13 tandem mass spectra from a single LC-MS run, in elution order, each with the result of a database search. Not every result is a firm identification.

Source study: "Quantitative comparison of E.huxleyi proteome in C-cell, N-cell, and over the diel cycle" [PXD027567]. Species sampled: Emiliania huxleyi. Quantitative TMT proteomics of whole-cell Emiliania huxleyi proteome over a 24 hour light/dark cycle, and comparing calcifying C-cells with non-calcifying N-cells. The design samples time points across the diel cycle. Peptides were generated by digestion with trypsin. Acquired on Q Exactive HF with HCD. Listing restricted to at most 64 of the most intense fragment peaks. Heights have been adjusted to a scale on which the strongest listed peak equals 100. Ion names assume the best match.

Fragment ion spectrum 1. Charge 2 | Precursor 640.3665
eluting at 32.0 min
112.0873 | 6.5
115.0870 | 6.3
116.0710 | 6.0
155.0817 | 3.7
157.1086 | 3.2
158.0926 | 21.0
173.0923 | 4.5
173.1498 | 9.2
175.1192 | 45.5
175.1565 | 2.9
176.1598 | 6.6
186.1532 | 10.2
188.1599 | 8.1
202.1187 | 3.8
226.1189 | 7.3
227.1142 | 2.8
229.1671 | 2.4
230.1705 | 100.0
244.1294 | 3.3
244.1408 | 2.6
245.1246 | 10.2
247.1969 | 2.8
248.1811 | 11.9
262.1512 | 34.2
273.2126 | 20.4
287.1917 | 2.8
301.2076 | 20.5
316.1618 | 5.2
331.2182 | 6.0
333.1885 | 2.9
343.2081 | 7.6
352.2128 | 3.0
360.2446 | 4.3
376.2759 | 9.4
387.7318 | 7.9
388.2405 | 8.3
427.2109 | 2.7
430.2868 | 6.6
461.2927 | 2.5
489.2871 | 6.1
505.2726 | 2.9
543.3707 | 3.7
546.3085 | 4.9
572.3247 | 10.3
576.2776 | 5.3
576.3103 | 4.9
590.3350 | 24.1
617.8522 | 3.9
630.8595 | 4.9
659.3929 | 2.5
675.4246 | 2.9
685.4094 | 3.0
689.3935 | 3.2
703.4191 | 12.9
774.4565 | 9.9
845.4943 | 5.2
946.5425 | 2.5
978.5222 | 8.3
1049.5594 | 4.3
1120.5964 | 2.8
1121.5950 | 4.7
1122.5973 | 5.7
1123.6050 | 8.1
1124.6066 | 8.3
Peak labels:
mz,ion
112.0873,imm R-NH3
155.0817,int. AT-H2O
157.1086,y1-H2O+
158.0926,y1-NH3+
173.0923,int. AT
175.1192,y1+
226.1189,int. AAT-H2O
230.1705,intact tag
244.1294,int. AAT
244.1408,y2-H2O+
245.1246,y2-NH3+
262.1512,y2+
273.2126,a1+
301.2076,b1+
316.1618,y3-NH3+
333.1885,y3+
360.2446,a2+
388.2405,b2+
461.2927,a3+
489.2871,b3+
505.2726,y5+
572.3247,b4-H2O+
576.3103,y6+
590.3350,b4+
630.8595,parent-H2O++
675.4246,a5+
685.4094,b5-H2O+
689.3935,y7+
703.4191,b5+
774.4565,b6+
845.4943,b7+
946.5425,b8+
978.5222,y10+
Assignment: [+229.1629]-ASTTIAATASR selected as M+1
Confidence: high, 99%

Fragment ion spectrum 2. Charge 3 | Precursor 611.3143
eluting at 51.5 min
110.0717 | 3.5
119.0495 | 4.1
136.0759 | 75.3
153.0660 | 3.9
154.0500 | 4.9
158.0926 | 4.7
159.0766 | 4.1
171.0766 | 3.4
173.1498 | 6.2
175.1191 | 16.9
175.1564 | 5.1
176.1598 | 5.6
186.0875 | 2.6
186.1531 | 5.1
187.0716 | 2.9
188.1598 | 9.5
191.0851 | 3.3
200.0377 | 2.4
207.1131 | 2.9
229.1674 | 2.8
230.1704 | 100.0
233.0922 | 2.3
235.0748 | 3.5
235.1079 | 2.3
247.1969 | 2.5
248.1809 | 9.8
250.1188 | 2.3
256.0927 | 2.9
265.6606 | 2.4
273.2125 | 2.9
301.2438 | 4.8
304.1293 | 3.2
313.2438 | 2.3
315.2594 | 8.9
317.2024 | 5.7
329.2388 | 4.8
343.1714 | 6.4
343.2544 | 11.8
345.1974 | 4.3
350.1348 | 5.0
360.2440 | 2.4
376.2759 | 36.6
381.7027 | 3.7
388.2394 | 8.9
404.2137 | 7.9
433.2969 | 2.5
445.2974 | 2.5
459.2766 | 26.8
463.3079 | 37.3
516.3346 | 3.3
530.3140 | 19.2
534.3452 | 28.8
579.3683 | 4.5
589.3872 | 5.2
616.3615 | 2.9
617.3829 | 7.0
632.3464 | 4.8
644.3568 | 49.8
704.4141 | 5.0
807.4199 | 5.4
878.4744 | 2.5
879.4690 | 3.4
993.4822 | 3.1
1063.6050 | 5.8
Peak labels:
mz,ion
136.0759,imm Y
158.0926,int. AN-CO
159.0766,int. AS
186.0875,int. AN
187.0716,int. AD
207.1131,int. YA-CO
230.1704,intact tag
235.0748,int. SM[+15.9949]
235.1079,int. YA
317.2024,b1+
350.1348,int. YAD
360.2440,a2+
376.2759,y1+
388.2394,b2+
445.2974,y2-H2O+
459.2766,b3+
463.3079,y2+
516.3346,y3-H2O+
530.3140,b4+
534.3452,y3+
616.3615,a5+
617.3829,y4-CH4SO+
644.3568,b5+
704.4141,y5-CH4SO+
807.4199,b6+
993.4822,b8+
Assignment: [+229.1629]-SAAANYADASM[+15.9949]ASK[+229.1629]
Confidence: high, 99%

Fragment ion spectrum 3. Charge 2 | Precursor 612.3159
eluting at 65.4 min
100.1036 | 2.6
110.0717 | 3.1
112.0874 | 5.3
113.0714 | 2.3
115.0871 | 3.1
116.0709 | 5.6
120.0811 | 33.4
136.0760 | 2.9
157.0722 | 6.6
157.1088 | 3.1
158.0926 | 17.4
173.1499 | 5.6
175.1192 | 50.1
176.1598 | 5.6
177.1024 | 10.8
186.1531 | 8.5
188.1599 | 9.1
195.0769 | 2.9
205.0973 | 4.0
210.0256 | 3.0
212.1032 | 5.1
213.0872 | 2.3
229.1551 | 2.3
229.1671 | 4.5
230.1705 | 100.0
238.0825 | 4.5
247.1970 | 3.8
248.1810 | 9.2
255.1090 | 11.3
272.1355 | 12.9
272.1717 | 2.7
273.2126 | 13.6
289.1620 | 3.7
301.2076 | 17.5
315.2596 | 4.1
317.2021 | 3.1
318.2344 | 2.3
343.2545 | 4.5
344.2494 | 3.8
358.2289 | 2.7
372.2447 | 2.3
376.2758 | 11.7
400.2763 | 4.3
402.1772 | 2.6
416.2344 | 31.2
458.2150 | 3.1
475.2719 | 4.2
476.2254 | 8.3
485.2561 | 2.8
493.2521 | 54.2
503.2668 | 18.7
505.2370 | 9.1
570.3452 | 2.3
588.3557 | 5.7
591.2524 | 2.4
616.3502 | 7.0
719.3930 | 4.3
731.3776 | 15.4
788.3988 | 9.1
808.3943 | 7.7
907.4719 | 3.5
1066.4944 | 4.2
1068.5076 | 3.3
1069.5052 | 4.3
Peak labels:
mz,ion
112.0874,imm R-NH3
120.0811,imm F
157.1088,y1-H2O+
158.0926,y1-NH3+
175.1192,y1+
177.1024,int. GF-CO
205.0973,int. GF
230.1705,intact tag
272.1355,y2-NH3+
273.2126,a1+
289.1620,y2+
301.2076,b1+
416.2344,b2+
475.2719,a3+
476.2254,y4-NH3+
485.2561,b3-H2O+
493.2521,y4+
503.2668,b3+
588.3557,a4+
591.2524,y5-NH3+
616.3502,b4+
731.3776,b5+
788.3988,b6+
808.3943,y7+
Assignment: [+229.1629]-ADSIDGFNR
Confidence: high, 99%

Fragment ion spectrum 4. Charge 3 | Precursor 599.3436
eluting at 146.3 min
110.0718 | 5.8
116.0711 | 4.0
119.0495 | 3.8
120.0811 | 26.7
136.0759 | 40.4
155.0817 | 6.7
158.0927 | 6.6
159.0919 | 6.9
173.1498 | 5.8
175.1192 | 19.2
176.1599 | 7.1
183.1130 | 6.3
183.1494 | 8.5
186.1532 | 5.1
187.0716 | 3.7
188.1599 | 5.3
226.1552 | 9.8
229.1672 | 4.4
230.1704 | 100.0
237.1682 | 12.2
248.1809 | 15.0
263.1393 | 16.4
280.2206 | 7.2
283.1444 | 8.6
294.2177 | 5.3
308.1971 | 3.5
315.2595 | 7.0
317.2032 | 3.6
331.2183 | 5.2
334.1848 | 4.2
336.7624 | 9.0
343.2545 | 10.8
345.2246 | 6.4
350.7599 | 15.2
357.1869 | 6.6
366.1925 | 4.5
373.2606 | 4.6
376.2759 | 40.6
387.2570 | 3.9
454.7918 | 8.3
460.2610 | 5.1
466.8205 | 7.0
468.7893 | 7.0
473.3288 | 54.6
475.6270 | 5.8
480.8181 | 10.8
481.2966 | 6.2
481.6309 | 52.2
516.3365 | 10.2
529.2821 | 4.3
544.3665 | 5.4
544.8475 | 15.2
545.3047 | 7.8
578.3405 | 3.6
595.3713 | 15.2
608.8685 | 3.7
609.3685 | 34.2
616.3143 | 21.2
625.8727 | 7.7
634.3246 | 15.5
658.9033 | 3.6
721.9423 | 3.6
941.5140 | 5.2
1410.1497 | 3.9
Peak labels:
mz,ion
120.0811,imm F
136.0759,imm Y
230.1704,intact tag
237.1682,y2++
308.1971,int. PPI
331.2183,b1+
376.2759,y1+
460.2610,b2+
473.3288,y2+
529.2821,b3-H2O+
544.3665,y3+
616.3143,b4-H2O+
634.3246,b4+
941.5140,b7+
Assignment: [+229.1629]-TESSPPIYFAPK[+229.1629] selected as M+1
Confidence: high, 99%

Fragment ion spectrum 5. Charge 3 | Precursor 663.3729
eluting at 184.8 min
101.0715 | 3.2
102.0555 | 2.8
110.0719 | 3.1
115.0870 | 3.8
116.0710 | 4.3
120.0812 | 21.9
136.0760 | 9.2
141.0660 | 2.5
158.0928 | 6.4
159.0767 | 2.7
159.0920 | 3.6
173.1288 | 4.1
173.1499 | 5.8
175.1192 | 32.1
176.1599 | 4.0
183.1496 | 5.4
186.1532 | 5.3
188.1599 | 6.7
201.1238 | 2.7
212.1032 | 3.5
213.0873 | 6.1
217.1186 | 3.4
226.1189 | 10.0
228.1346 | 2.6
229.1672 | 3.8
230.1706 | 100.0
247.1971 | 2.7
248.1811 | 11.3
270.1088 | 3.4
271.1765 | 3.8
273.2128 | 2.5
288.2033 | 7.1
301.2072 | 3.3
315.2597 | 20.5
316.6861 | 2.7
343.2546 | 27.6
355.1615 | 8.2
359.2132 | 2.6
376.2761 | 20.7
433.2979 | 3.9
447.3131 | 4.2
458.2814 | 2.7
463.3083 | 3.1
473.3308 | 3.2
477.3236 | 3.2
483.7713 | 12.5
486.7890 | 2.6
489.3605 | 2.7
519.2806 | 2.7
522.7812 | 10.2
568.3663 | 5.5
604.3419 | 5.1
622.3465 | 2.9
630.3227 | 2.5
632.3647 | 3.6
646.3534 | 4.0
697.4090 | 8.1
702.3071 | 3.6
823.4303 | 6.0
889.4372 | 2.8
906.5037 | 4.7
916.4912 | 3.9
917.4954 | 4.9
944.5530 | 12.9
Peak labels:
mz,ion
101.0715,imm Q
102.0555,imm E
158.0928,y1-NH3+
175.1192,y1+
228.1346,int. GAV
230.1706,intact tag
271.1765,y2-NH3+
288.2033,y2+
315.2597,a1+
343.2546,b1+
355.1615,int. PQE
359.2132,y7++
568.3663,b3+
604.3419,y6+
646.3534,y13++
697.4090,b4+
702.3071,int. PQELPD[+21.9819]
823.4303,y16++
944.5530,y10+
Assignment: [+229.1629]-LPQELPDGAVIGTASLR with a sodium ion in place of a proton (+21.982 Da); the site is not settled
Confidence: fairly high, 90%

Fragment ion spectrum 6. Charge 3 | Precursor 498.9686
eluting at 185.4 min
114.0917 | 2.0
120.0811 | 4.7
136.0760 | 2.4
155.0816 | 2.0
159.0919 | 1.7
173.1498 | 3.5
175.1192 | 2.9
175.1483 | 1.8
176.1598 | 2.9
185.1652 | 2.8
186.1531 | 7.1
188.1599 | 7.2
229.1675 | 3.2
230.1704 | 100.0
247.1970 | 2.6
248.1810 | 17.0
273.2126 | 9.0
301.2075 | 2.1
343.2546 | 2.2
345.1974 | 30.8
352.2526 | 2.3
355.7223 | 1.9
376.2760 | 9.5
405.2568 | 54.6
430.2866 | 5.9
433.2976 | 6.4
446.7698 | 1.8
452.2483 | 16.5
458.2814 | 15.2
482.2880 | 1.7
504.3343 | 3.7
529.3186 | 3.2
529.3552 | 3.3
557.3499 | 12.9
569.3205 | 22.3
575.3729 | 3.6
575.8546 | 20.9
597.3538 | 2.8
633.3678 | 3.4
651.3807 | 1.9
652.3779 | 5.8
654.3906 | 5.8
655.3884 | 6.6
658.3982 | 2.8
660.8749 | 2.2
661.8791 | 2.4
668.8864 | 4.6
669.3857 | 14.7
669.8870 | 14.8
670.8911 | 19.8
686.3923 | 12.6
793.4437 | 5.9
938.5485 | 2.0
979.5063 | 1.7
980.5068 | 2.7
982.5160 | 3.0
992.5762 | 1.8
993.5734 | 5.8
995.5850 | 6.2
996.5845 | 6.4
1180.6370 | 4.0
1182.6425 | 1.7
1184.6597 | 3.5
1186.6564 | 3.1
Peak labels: none
Assignment: no peptide assigned

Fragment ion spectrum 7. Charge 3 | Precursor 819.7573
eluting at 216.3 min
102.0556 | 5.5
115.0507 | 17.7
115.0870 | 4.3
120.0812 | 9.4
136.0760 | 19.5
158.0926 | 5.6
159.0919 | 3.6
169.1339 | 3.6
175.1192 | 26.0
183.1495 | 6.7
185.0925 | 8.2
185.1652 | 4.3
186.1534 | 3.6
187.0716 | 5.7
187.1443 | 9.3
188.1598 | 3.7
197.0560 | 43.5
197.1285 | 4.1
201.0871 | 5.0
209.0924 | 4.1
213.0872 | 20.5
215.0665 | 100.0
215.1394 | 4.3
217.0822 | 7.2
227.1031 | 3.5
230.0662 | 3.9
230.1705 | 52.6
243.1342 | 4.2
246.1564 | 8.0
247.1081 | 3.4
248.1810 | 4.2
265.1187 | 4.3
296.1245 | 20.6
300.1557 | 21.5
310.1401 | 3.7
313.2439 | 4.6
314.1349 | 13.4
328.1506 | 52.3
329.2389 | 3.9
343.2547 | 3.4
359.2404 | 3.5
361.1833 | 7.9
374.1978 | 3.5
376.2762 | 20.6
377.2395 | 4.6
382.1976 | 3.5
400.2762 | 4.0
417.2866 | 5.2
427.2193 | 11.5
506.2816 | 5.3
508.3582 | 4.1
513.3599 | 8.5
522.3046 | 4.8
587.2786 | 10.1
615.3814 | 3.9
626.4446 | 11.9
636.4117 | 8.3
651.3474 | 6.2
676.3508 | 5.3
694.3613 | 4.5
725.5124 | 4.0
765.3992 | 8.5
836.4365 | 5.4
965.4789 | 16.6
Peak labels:
mz,ion
102.0556,imm E
120.0812,imm F
136.0760,imm Y
158.0926,y1-NH3+
175.1192,y1+
230.1705,intact tag
246.1564,y2+
359.2404,y3+
377.2395,b1+
506.2816,b2+
522.3046,y4+
651.3474,y5+
676.3508,b4-H2O+
694.3613,b4+
765.3992,b5+
836.4365,b6+
965.4789,b7+
Assignment: [+229.1629]-FESTAAEPDTLVSLDEYIAR selected as M+1
Confidence: high, 99%

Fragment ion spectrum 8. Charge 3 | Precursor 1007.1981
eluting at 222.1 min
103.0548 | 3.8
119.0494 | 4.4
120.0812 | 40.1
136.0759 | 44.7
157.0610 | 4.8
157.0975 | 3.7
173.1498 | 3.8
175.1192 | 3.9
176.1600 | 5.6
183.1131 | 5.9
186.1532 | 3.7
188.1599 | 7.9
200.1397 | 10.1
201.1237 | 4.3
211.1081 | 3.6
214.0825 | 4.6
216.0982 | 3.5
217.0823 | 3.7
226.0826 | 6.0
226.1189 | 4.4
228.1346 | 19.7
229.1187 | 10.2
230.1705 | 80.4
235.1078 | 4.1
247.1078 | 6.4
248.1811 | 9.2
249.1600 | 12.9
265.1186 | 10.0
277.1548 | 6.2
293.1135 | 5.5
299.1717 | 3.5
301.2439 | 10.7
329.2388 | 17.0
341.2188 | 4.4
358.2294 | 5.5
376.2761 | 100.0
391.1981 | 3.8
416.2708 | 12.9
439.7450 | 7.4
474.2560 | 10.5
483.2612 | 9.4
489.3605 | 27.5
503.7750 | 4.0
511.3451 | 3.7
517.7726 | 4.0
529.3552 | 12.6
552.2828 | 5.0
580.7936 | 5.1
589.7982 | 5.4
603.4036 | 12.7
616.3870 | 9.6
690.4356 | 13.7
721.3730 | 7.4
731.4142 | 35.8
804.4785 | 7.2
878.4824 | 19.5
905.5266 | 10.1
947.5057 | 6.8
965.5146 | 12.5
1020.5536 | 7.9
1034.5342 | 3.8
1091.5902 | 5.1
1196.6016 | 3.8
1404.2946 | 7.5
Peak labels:
mz,ion
120.0812,imm F
136.0759,imm Y
157.0975,int. GV
183.1131,int. SL-H2O
200.1397,int. LN-CO
201.1237,int. SL
211.1081,int. VE-H2O
216.0982,int. TN
217.0823,int. DT
228.1346,int. LN
229.1187,int. VE
230.1705,intact tag
235.1078,int. FS
249.1600,int. YL-CO
265.1186,int. EY-CO
277.1548,int. YL
293.1135,int. EY
299.1717,int. NLA
301.2439,a1+
329.2388,b1+
341.2188,int. LNL
376.2761,y1+
391.1981,int. YLN
416.2708,b2+
489.3605,y2+
511.3451,b3-H2O+
529.3552,b3+
603.4036,y3+
616.3870,b4+
690.4356,y4+
731.4142,b5+
804.4785,y5+
878.4824,b6+
905.5266,y6+
947.5057,b7-H2O+
965.5146,b7+
1020.5536,y7+
1034.5342,b8-H2O+
1091.5902,y8+
1196.6016,b10+
Assignment: [+229.1629]-VSLSDFSSSGVEYLNLADTNSNLK[+229.1629] selected as M+1
Confidence: high, 99%

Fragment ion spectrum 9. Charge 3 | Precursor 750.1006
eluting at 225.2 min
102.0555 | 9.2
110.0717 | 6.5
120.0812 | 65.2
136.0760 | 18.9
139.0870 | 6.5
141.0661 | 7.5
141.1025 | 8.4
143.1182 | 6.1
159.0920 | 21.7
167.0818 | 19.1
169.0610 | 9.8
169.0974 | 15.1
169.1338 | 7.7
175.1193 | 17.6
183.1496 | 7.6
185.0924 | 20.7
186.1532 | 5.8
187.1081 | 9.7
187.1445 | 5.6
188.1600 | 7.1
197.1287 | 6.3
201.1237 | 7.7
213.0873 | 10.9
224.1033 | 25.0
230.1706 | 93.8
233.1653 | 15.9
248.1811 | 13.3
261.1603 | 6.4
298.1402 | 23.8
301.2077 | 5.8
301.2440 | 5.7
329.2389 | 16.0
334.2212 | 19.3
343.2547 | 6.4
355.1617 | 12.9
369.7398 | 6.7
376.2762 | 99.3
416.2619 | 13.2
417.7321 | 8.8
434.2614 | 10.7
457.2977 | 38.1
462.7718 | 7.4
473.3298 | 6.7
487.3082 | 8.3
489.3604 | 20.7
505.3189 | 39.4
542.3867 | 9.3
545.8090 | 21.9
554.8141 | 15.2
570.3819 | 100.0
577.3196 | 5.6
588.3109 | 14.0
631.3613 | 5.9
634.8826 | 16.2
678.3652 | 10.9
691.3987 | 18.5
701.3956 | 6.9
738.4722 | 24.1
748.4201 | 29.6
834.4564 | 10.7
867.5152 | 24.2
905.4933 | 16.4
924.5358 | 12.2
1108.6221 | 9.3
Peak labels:
mz,ion
102.0555,imm E
120.0812,imm F
141.1025,int. PA-CO
159.0920,imm W
169.0974,int. PA
230.1706,intact tag
233.1653,int. IF-CO
261.1603,int. IF
298.1402,int. PAE
301.2440,a1+
329.2389,b1+
355.1617,int. PAEG
376.2762,y1+
457.2977,b2+
487.3082,y2-H2O+
505.3189,y2+
542.3867,a3+
570.3819,b3+
691.3987,y3+
738.4722,b5+
748.4201,y4+
867.5152,b6+
924.5358,b7+
1108.6221,b9-H2O+
Assignment: [+229.1629]-VQLPAEGTTIFLGWEK[+229.1629] selected as M+1
Confidence: high, 99%

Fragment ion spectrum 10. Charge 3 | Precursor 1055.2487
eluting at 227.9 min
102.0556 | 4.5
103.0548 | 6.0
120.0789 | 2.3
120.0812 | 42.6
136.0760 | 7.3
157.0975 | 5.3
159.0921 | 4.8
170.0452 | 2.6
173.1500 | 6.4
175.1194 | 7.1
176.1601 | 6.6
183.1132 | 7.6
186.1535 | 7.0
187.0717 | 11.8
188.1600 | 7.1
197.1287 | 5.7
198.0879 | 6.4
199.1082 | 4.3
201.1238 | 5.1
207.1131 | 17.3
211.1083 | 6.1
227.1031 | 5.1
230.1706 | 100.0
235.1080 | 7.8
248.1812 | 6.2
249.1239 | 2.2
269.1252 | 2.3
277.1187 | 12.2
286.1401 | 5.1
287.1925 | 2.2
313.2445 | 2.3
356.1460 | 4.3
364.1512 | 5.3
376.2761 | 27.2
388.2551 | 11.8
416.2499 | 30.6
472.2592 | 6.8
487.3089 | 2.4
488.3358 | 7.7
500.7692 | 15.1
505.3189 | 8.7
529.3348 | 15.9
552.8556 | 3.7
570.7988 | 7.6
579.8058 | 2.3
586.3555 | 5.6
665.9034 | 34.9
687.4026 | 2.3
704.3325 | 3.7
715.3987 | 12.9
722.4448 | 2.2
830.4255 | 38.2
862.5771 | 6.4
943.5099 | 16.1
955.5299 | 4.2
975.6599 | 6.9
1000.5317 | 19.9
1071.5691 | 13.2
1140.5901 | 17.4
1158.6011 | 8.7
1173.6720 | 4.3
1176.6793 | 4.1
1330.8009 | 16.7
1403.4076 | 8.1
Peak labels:
mz,ion
102.0556,imm E
120.0812,imm F
157.0975,int. VG
159.0921,imm W
187.0717,int. GE
199.1082,int. PE-CO
207.1131,int. SF-CO
227.1031,int. PE
230.1706,intact tag
235.1080,int. SF
249.1239,int. FE-CO
277.1187,int. FE
286.1401,int. DLG
356.1460,int. PEE
364.1512,int. SFE
376.2761,y1+
388.2551,a1+
416.2499,b1+
487.3089,y2-H2O+
488.3358,y4++
505.3189,y2+
529.3348,b2+
552.8556,y5++
586.3555,b3+
665.9034,y7++
687.4026,a4+
715.3987,b4+
722.4448,y8++
830.4255,b5+
862.5771,y3+
943.5099,b6+
955.5299,int. PEELK[+229.1629]E
975.6599,y4+
1000.5317,b7+
1071.5691,b8+
1140.5901,b9-H2O+
1158.6011,b9+
1330.8009,y7+
Assignment: [+229.1629]-WLGEDLGASFEVGEIPEELK[+229.1629]EK[+229.1629] selected as M+1
Confidence: high, 99%

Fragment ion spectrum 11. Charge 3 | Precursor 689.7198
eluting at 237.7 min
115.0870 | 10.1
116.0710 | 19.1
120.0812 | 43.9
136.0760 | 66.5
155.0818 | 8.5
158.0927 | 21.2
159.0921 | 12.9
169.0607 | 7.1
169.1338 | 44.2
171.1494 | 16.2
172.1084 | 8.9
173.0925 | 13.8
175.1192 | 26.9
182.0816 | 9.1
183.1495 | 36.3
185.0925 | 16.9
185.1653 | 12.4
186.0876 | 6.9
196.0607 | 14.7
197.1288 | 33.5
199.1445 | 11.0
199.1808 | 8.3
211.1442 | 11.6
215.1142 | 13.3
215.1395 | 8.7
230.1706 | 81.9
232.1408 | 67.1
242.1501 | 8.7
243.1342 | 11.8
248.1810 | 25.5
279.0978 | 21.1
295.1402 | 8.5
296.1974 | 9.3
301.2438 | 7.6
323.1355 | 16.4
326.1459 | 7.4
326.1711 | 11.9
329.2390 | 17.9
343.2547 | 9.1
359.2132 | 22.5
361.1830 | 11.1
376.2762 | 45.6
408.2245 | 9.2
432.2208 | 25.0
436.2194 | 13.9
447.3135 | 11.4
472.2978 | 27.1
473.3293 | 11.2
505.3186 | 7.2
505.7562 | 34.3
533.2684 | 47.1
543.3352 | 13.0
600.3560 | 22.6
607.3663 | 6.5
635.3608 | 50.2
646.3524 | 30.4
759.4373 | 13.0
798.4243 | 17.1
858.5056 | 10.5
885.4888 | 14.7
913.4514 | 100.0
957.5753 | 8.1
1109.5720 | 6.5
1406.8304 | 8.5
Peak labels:
mz,ion
136.0760,imm Y
155.0818,int. TA-H2O
158.0927,y1-NH3+
169.1338,int. PV-CO
171.1494,int. VV-CO
173.0925,int. TA
175.1192,y1+
197.1288,int. PV
199.1445,int. VV
215.1142,y2-NH3+
215.1395,int. LT
230.1706,intact tag
232.1408,y2+
279.0978,int. YD
296.1974,int. PVV
359.2132,b1+
361.1830,y3+
432.2208,y4+
472.2978,b2+
533.2684,y5+
607.3663,a3+
635.3608,b3+
646.3524,y6+
759.4373,y7+
798.4243,b4+
858.5056,y8+
913.4514,b5+
957.5753,y9+
1109.5720,b7+
Assignment: [+229.1629]-ELYYDPVVVLLTAEGR selected as M+1
Confidence: high, 99%

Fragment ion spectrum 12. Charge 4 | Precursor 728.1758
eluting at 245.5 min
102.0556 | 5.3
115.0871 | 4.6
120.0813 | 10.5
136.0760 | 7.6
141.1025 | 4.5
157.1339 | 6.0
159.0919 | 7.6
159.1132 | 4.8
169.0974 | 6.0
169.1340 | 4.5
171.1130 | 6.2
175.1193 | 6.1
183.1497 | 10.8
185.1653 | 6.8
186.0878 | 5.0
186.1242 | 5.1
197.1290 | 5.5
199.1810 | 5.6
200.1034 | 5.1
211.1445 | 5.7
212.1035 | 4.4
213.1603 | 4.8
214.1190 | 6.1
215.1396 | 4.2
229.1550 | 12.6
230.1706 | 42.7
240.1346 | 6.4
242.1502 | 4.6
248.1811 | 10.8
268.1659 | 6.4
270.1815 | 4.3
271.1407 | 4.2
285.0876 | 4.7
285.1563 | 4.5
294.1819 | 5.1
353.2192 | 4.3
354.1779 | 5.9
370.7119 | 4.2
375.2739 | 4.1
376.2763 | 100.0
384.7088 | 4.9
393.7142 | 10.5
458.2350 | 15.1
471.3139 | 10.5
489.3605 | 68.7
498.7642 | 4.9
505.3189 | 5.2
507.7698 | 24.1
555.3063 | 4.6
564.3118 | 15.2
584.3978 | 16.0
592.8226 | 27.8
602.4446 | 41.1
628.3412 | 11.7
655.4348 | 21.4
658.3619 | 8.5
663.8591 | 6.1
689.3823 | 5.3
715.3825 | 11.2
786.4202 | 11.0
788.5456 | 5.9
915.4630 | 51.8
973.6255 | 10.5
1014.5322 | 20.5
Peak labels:
mz,ion
102.0556,imm E
171.1130,int. LG
185.1653,int. VL-CO
186.0878,int. AN
186.1242,int. NV-CO
200.1034,int. GAA
213.1603,int. VL
214.1190,int. NV
230.1706,intact tag
242.1502,int. LGA
270.1815,int. VLG
271.1407,int. NVG
285.1563,int. ANV
376.2763,y1+
489.3605,y2+
602.4446,y3+
658.3619,b4+
715.3825,b5+
786.4202,b6+
788.5456,y5+
915.4630,b7+
973.6255,y8+
1014.5322,b8+
Assignment: [+229.1629]-AELDGAEVLGAAALAAANVGGASVLLK[+229.1629]
Confidence: fairly high, 90%

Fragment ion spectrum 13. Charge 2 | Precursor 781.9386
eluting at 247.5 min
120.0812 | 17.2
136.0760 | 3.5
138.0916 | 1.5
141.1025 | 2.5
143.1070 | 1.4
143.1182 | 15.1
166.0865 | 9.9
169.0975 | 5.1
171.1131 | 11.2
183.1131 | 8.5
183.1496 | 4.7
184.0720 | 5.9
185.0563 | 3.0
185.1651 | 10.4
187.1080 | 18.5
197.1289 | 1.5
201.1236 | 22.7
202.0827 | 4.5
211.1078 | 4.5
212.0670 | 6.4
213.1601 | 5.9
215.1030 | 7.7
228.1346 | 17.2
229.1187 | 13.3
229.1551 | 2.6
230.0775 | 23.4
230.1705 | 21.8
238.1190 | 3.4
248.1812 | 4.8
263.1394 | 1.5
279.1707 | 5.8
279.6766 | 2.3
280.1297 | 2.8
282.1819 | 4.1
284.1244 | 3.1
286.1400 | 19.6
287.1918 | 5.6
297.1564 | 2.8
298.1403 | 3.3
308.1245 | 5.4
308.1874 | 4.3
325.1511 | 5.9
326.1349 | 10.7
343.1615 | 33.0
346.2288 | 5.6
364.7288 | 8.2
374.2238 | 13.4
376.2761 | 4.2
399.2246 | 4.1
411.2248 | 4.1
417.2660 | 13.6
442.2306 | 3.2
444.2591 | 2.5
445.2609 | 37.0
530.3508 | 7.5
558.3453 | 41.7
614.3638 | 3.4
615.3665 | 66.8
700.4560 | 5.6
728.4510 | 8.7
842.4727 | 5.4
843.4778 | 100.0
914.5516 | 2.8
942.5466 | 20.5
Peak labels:
mz,ion
120.0812,imm F
143.1182,int. LG-CO
166.0865,y1+
171.1131,int. LG
185.1651,int. VL-CO
187.1080,int. DV-CO
201.1236,int. LD-CO
202.0827,int. ND-CO
213.1601,int. VL
215.1030,int. DV
228.1346,int. LN
229.1187,int. LD
230.0775,int. ND
230.1705,intact tag
279.1707,y2+
286.1400,int. GLD
287.1918,b1+
343.1615,int. LND
346.2288,a2+
374.2238,b2+
399.2246,int. LGLD
417.2660,a3+
442.2306,int. DVLN
445.2609,b3+
530.3508,a4+
558.3453,b4+
615.3665,b5+
700.4560,a6+
728.4510,b6+
843.4778,b7+
914.5516,a8+
942.5466,b8+
Assignment: [+229.1629]-GSALGLDVLNDLF
Confidence: high, 99%